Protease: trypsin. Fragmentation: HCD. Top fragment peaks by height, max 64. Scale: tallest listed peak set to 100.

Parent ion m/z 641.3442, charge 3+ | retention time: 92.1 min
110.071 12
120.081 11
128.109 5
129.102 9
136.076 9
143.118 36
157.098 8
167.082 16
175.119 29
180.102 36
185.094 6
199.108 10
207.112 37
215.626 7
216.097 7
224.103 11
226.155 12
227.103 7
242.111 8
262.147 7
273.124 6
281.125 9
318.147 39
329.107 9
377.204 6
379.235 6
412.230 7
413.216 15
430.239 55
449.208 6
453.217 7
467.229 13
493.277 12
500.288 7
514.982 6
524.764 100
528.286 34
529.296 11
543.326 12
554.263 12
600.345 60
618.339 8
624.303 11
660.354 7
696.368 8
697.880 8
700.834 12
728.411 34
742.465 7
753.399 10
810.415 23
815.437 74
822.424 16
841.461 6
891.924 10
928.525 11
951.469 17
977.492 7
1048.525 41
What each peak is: 175.119 y1, 262.147 y2, 430.239 y4, 215.626 y4++, 543.326 y5, 600.345 y6, 728.411 y7, 815.437 y8, 928.525 y9, 697.880 y15++, 318.147 b2, 528.286 b4, 696.368 b6, 753.399 b7, 810.415 b8, 412.230 y4-H2O, 413.216 y4-NH3, 207.112 y4-NH3++, 143.118 a1, 500.288 a4, 157.098 int(PS-CO), 167.082 int(PS-H2O), 185.094 int(PS), 216.097 int(SQ), 379.235 int(PLPA), 493.277 int(PLPAGG)
Assignment: (cam)-IM(ox)PLPAGGPSISQGLPASR
P(correct): 90%
Could also be: none found
Mods: carbamidomethylation on the N-terminus and oxidation on M2; Calculated mass: 1921.0091 Da; Mass error: +0.9 ppm; Explained intensity: 55%; Bonds covered: 13 of 18